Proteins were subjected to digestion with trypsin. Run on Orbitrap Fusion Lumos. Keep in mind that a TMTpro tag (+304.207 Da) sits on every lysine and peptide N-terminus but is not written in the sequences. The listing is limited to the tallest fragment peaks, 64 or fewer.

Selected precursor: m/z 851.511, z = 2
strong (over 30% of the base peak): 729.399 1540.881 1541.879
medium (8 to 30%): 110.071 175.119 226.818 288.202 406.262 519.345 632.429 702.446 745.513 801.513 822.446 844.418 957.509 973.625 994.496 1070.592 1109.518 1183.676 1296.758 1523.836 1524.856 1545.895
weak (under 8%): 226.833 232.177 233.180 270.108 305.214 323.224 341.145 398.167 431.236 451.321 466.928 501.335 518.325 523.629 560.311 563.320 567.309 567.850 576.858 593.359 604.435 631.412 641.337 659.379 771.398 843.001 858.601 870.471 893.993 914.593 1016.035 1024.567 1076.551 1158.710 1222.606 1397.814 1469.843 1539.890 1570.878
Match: TLLIIDANLGQAR, probability 99%
Mods: only the fixed ones
Molecular formula: C69[13C]7H133N19[15N]2O22
Monoisotopic mass: 1701.0110 Da
Bonds covered: 9 of 12
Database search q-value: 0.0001
Measured neutral mass: 1701.007 Da
Stretches of unproven order: A7-N8, G10-A12
Ions assigned: 175.119 y1; 431.236 y4; 729.399 y7; 844.418 y8; 957.509 y9; 1070.592 y10; 1183.676 y11; 1296.758 y12; 406.262 b1; 519.345 b2; 632.429 b3; 745.513 b4; 858.601 b5; 973.625 b6; 1158.710 b8; 641.337 y6-NH3; 501.335 b2-H2O; 604.435 a3; 843.001 precursor-NH3^2; 305.214 cleaved tag